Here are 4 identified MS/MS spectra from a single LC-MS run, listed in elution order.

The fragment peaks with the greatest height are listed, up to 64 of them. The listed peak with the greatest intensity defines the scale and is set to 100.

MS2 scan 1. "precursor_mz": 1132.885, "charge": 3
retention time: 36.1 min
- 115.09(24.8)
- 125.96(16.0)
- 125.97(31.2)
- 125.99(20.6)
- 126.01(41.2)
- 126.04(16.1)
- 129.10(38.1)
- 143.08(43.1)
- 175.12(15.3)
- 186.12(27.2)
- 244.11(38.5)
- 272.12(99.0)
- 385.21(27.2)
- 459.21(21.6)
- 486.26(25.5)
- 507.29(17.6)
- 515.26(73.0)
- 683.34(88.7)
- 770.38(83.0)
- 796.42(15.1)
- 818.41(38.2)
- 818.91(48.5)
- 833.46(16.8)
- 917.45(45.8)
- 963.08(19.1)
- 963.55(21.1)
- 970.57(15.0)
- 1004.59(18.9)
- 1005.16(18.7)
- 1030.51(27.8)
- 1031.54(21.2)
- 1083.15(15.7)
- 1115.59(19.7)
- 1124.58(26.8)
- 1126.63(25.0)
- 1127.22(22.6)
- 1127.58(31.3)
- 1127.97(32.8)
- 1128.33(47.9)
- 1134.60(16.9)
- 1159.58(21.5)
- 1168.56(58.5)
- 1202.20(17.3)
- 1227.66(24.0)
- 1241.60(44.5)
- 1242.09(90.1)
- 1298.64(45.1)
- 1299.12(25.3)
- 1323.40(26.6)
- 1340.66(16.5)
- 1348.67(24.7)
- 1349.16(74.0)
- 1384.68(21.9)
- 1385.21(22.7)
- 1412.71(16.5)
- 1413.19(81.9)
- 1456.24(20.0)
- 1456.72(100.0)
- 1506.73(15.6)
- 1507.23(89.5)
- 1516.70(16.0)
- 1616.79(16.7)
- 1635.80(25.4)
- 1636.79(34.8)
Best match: AAELTSGATIFGYQVHDPQRFGVVEFNEEGK
ID confidence: 90%
Modified residues: none; Molecular formula: C152H226N40O49; Matched intensity: 30%; Bond coverage: 8 of 30; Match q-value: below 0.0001
Annotation:
- 115.09(24.8) = a2
- 125.96(16.0) = ?
- 125.97(31.2) = ?
- 125.99(20.6) = ?
- 126.01(41.2) = ?
- 126.04(16.1) = ?
- 129.10(38.1) = y1-H2O
- 143.08(43.1) = b2
- 175.12(15.3) = ?
- 186.12(27.2) = y2-H2O
- 244.11(38.5) = ?
- 272.12(99.0) = b3
- 385.21(27.2) = b4
- 459.21(21.6) = ?
- 486.26(25.5) = b5
- 507.29(17.6) = ?
- 515.26(73.0) = ?
- 683.34(88.7) = b8-H2O
- 770.38(83.0) = ?
- 796.42(15.1) = ?
- 818.41(38.2) = y14²⁺
- 818.91(48.5) = y14²⁺ M+1
- 833.46(16.8) = ?
- 917.45(45.8) = ?
- 963.08(19.1) = ?
- 963.55(21.1) = ?
- 970.57(15.0) = ?
- 1004.59(18.9) = ?
- 1005.16(18.7) = ?
- 1030.51(27.8) = ?
- 1031.54(21.2) = ?
- 1083.15(15.7) = ?
- 1115.59(19.7) = ?
- 1124.58(26.8) = ?
- 1126.63(25.0) = ?
- 1127.22(22.6) = prec-NH3³⁺
- 1127.58(31.3) = ?
- 1127.97(32.8) = ?
- 1128.33(47.9) = ?
- 1134.60(16.9) = ?
- 1159.58(21.5) = ?
- 1168.56(58.5) = ?
- 1202.20(17.3) = ?
- 1227.66(24.0) = ?
- 1241.60(44.5) = y21²⁺
- 1242.09(90.1) = ?
- 1298.64(45.1) = ?
- 1299.12(25.3) = ?
- 1323.40(26.6) = ?
- 1340.66(16.5) = ?
- 1348.67(24.7) = y23²⁺
- 1349.16(74.0) = ?
- 1384.68(21.9) = ?
- 1385.21(22.7) = ?
- 1412.71(16.5) = y25²⁺
- 1413.19(81.9) = ?
- 1456.24(20.0) = ?
- 1456.72(100.0) = ?
- 1506.73(15.6) = y27²⁺
- 1507.23(89.5) = ?
- 1516.70(16.0) = ?
- 1616.79(16.7) = b30-H2O²⁺
- 1635.80(25.4) = y14
- 1636.79(34.8) = y14 M+1

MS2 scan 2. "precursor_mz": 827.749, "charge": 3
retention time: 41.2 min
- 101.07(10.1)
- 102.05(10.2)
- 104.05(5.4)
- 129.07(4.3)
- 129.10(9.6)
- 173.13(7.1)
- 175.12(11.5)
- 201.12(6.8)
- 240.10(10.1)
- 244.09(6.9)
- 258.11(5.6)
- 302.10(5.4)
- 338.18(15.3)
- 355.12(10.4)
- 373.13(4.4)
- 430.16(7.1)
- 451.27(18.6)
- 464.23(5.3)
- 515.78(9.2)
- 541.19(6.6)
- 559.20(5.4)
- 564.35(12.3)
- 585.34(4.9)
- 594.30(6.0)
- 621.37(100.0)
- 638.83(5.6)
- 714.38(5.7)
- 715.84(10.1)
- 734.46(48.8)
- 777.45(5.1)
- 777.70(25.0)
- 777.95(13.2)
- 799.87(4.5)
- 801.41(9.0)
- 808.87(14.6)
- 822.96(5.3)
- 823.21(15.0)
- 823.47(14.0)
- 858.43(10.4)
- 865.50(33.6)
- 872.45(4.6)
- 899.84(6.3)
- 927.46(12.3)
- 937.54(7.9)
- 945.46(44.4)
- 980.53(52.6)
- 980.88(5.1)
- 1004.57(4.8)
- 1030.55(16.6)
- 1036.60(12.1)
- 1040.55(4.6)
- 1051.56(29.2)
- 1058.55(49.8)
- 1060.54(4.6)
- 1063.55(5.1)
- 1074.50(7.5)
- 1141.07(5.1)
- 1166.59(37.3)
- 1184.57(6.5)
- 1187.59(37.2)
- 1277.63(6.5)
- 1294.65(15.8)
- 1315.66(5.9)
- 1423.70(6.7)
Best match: ISDLRESGSIEQDADMIGLLYR
ID confidence: 99%
Modified residues: none; Molecular formula: C105H173N29O38S; Matched intensity: 80%; Bond coverage: 19 of 21; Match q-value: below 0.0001
Annotation:
- 101.07(10.1) = imm. Q
- 102.05(10.2) = imm. E
- 104.05(5.4) = imm. M
- 129.07(4.3) = ?
- 129.10(9.6) = ?
- 173.13(7.1) = a2
- 175.12(11.5) = y1
- 201.12(6.8) = b2
- 240.10(10.1) = int(EQ-H2O)
- 244.09(6.9) = int(QD)
- 258.11(5.6) = int(EQ)
- 302.10(5.4) = int(DAD)
- 338.18(15.3) = y2
- 355.12(10.4) = ?
- 373.13(4.4) = ?
- 430.16(7.1) = int(QDAD)
- 451.27(18.6) = y3
- 464.23(5.3) = b9-H2O²⁺
- 515.78(9.2) = ?
- 541.19(6.6) = ?
- 559.20(5.4) = ?
- 564.35(12.3) = y4
- 585.34(4.9) = b5
- 594.30(6.0) = b11²⁺
- 621.37(100.0) = y5
- 638.83(5.6) = y11-H2O²⁺
- 714.38(5.7) = b6
- 715.84(10.1) = b13²⁺
- 734.46(48.8) = y6
- 777.45(5.1) = ?
- 777.70(25.0) = ?
- 777.95(13.2) = ?
- 799.87(4.5) = b15-H2O²⁺
- 801.41(9.0) = b7
- 808.87(14.6) = b15²⁺
- 822.96(5.3) = ?
- 823.21(15.0) = ?
- 823.47(14.0) = ?
- 858.43(10.4) = b8
- 865.50(33.6) = y7
- 872.45(4.6) = ?
- 899.84(6.3) = ?
- 927.46(12.3) = b9-H2O
- 937.54(7.9) = ?
- 945.46(44.4) = b9
- 980.53(52.6) = y8
- 980.88(5.1) = ?
- 1004.57(4.8) = ?
- 1030.55(16.6) = a10
- 1036.60(12.1) = ?
- 1040.55(4.6) = b10-H2O
- 1051.56(29.2) = y9
- 1058.55(49.8) = b10
- 1060.54(4.6) = ?
- 1063.55(5.1) = ?
- 1074.50(7.5) = ?
- 1141.07(5.1) = y20²⁺
- 1166.59(37.3) = y10
- 1184.57(6.5) = y21²⁺
- 1187.59(37.2) = b11
- 1277.63(6.5) = y11-NH3
- 1294.65(15.8) = y11
- 1315.66(5.9) = b12
- 1423.70(6.7) = y12

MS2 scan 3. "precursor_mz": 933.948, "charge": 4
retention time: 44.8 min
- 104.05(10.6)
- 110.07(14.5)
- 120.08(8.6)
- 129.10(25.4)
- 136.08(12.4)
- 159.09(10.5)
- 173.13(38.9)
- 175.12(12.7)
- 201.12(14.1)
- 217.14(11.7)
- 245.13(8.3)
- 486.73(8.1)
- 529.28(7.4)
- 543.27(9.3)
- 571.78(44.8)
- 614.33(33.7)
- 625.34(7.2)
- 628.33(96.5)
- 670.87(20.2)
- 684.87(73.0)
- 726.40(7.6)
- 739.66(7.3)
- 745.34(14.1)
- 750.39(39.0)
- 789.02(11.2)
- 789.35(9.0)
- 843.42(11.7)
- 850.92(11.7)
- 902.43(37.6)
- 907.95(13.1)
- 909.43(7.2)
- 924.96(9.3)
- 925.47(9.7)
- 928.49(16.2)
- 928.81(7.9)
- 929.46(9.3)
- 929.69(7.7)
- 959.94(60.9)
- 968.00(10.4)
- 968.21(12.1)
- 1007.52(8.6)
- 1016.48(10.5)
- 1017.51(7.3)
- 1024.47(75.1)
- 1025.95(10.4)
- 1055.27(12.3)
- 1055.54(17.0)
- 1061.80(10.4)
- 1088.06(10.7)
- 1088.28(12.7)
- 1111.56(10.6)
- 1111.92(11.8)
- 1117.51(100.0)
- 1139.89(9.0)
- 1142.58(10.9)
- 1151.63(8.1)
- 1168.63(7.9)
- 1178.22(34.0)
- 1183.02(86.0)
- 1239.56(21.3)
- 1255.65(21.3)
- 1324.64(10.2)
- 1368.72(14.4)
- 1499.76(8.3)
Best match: TVDSFHRELGLIMWEDCGMARTEESLTHAIER
ID confidence: 99%
Modified residues: none; Molecular formula: C159H250N46O52S3; Matched intensity: 76%; Bond coverage: 17 of 31; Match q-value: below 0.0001
Annotation:
- 104.05(10.6) = imm. M
- 110.07(14.5) = imm. H
- 120.08(8.6) = imm. F
- 129.10(25.4) = ?
- 136.08(12.4) = ?
- 159.09(10.5) = imm. W
- 173.13(38.9) = a2
- 175.12(12.7) = y1
- 201.12(14.1) = b2
- 217.14(11.7) = int(IM-CO)
- 245.13(8.3) = int(IM)
- 486.73(8.1) = b8²⁺
- 529.28(7.4) = ?
- 543.27(9.3) = b9²⁺
- 571.78(44.8) = b10²⁺
- 614.33(33.7) = ?
- 625.34(7.2) = y5
- 628.33(96.5) = b11²⁺
- 670.87(20.2) = ?
- 684.87(73.0) = b12²⁺
- 726.40(7.6) = y6
- 739.66(7.3) = ?
- 745.34(14.1) = y19³⁺
- 750.39(39.0) = b13²⁺
- 789.02(11.2) = y20³⁺
- 789.35(9.0) = ?
- 843.42(11.7) = b7
- 850.92(11.7) = y15²⁺
- 902.43(37.6) = y16²⁺
- 907.95(13.1) = b15²⁺
- 909.43(7.2) = ?
- 924.96(9.3) = ?
- 925.47(9.7) = ?
- 928.49(16.2) = ?
- 928.81(7.9) = ?
- 929.46(9.3) = prec-H2O⁴⁺
- 929.69(7.7) = prec-NH3⁴⁺
- 959.94(60.9) = y17²⁺
- 968.00(10.4) = ?
- 968.21(12.1) = ?
- 1007.52(8.6) = ?
- 1016.48(10.5) = ?
- 1017.51(7.3) = ?
- 1024.47(75.1) = y18²⁺
- 1025.95(10.4) = ?
- 1055.27(12.3) = ?
- 1055.54(17.0) = y9
- 1061.80(10.4) = ?
- 1088.06(10.7) = ?
- 1088.28(12.7) = ?
- 1111.56(10.6) = ?
- 1111.92(11.8) = ?
- 1117.51(100.0) = y19²⁺
- 1139.89(9.0) = y29³⁺
- 1142.58(10.9) = b10
- 1151.63(8.1) = ?
- 1168.63(7.9) = ?
- 1178.22(34.0) = y30³⁺
- 1183.02(86.0) = y20²⁺
- 1239.56(21.3) = y21²⁺
- 1255.65(21.3) = b11
- 1324.64(10.2) = y23²⁺
- 1368.72(14.4) = b12
- 1499.76(8.3) = b13

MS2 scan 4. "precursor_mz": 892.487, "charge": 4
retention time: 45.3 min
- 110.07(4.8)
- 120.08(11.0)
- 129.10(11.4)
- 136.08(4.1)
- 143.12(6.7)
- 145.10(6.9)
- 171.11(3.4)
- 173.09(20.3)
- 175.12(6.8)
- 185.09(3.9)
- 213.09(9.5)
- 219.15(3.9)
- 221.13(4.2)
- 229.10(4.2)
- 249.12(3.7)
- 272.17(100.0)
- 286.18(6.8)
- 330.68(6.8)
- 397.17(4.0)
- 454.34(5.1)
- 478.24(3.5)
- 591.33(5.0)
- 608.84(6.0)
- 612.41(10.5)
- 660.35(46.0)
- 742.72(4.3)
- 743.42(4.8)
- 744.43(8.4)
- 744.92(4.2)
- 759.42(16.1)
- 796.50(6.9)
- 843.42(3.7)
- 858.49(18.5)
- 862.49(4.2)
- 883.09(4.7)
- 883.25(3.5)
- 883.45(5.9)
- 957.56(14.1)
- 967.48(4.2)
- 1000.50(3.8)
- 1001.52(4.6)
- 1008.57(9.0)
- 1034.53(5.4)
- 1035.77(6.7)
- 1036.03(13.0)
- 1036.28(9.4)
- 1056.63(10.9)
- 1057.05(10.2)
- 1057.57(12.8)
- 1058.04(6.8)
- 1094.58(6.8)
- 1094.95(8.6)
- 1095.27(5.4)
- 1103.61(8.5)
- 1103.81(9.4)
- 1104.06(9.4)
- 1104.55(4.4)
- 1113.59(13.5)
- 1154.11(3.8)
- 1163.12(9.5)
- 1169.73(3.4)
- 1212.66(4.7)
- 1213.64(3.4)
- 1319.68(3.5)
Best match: TALPLAPNIHPTCDLGQVKDAELIVVVVPSVAMR
ID confidence: 90%
Modified residues: none; Molecular formula: C159H268N42O46S2; Matched intensity: 29%; Bond coverage: 8 of 33; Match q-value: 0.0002
Annotation:
- 110.07(4.8) = imm. H
- 120.08(11.0) = ?
- 129.10(11.4) = ?
- 136.08(4.1) = ?
- 143.12(6.7) = ?
- 145.10(6.9) = a2
- 171.11(3.4) = ?
- 173.09(20.3) = b2
- 175.12(6.8) = y1
- 185.09(3.9) = ?
- 213.09(9.5) = ?
- 219.15(3.9) = ?
- 221.13(4.2) = ?
- 229.10(4.2) = ?
- 249.12(3.7) = ?
- 272.17(100.0) = ?
- 286.18(6.8) = b3
- 330.68(6.8) = y6²⁺
- 397.17(4.0) = ?
- 454.34(5.1) = ?
- 478.24(3.5) = ?
- 591.33(5.0) = ?
- 608.84(6.0) = ?
- 612.41(10.5) = ?
- 660.35(46.0) = y6
- 742.72(4.3) = ?
- 743.42(4.8) = ?
- 744.43(8.4) = ?
- 744.92(4.2) = ?
- 759.42(16.1) = y7
- 796.50(6.9) = ?
- 843.42(3.7) = ?
- 858.49(18.5) = y8
- 862.49(4.2) = ?
- 883.09(4.7) = ?
- 883.25(3.5) = ?
- 883.45(5.9) = ?
- 957.56(14.1) = y9
- 967.48(4.2) = ?
- 1000.50(3.8) = ?
- 1001.52(4.6) = ?
- 1008.57(9.0) = ?
- 1034.53(5.4) = b20-NH3²⁺
- 1035.77(6.7) = ?
- 1036.03(13.0) = ?
- 1036.28(9.4) = ?
- 1056.63(10.9) = y10
- 1057.05(10.2) = ?
- 1057.57(12.8) = ?
- 1058.04(6.8) = ?
- 1094.58(6.8) = ?
- 1094.95(8.6) = ?
- 1095.27(5.4) = ?
- 1103.61(8.5) = ?
- 1103.81(9.4) = ?
- 1104.06(9.4) = ?
- 1104.55(4.4) = ?
- 1113.59(13.5) = ?
- 1154.11(3.8) = ?
- 1163.12(9.5) = ?
- 1169.73(3.4) = ?
- 1212.66(4.7) = y23-H2O²⁺
- 1213.64(3.4) = ?
- 1319.68(3.5) = ?

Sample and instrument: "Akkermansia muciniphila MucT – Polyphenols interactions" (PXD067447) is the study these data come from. The sample originates from Akkermansia muciniphila ATCC BAA-835. The peptides come from proteins digested with trypsin. Data were collected with HCD fragmentation on Orbitrap Exploris 480.